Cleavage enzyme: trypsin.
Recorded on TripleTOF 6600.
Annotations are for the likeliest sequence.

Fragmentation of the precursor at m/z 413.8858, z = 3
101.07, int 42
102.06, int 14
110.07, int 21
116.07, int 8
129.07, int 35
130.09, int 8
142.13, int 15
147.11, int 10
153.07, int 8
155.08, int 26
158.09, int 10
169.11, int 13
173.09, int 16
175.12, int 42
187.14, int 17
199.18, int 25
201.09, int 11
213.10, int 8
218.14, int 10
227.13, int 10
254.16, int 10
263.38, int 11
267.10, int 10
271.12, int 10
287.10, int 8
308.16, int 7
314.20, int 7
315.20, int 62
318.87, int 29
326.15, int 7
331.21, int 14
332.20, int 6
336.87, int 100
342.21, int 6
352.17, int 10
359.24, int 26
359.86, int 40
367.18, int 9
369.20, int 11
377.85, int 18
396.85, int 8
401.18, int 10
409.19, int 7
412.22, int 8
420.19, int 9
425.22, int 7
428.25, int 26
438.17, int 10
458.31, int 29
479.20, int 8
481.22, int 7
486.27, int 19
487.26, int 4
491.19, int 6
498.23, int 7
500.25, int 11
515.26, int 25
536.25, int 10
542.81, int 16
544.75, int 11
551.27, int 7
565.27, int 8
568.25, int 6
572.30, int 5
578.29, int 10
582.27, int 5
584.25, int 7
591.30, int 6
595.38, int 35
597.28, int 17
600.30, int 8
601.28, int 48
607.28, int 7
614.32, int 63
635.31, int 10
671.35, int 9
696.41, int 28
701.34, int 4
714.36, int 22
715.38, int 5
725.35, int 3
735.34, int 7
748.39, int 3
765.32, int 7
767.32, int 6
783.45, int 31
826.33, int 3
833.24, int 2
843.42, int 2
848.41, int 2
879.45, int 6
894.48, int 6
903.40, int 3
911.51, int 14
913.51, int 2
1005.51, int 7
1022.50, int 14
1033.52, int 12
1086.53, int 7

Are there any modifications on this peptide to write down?
Nope.

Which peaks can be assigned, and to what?
175.12 (y1 +R) | 359.24 (y3 +AI) | 458.31 (y4 +V) | 595.38 (y5 +H) | 696.41 (y6 +T) | 783.45 (y7 +S) | 911.51 (y8 +Q) | 158.09 (y1-NH3) | 342.21 (y3-NH3) | 894.48 (y8-NH3) | 765.32 (b8-NH3) | 101.07 (a2) | 326.15 (internal-STH) | 425.22 (internal-STHV) | 110.07 (H immonium)

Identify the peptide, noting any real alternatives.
{"GAAEQSTHVAIR": "99%"}

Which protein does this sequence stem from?
Zn-dependent hydrolases, including glyoxylases (Cgl0290, Q8NTL6), residues 259 to 270.